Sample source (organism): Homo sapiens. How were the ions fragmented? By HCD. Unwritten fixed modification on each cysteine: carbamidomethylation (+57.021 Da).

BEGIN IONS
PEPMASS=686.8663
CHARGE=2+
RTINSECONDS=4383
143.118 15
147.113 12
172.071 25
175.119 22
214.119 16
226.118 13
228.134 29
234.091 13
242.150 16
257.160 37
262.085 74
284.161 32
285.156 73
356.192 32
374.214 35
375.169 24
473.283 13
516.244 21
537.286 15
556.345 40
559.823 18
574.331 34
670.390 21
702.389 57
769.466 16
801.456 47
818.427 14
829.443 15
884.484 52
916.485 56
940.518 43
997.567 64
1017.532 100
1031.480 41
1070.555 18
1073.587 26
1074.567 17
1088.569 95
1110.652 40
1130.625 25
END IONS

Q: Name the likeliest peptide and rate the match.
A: [Carbamyl]-AGLATDVQTVAQR
P(correct): 90%
Competing matches: none close

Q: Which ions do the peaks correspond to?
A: 175.119 = y1 | 374.214 = y3 | 473.283 = y4 | 574.331 = y5 | 702.389 = y6 | 801.456 = y7 | 916.485 = y8 | 1017.532 = y9 | 1088.569 = y10 | 172.071 = b2 | 285.156 = b3 | 356.192 = b4 | 1070.555 = b11 | 257.160 = a3 | 228.134 = int. VQ | 242.150 = int. GLA

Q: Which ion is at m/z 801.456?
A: The ion y7 gives the peak at m/z 801.456; it corresponds to the last 7 residues (VQTVAQR), charge 1+.

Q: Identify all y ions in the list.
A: y1, y3, y4, y5, y6, y7, y8, y9 and y10.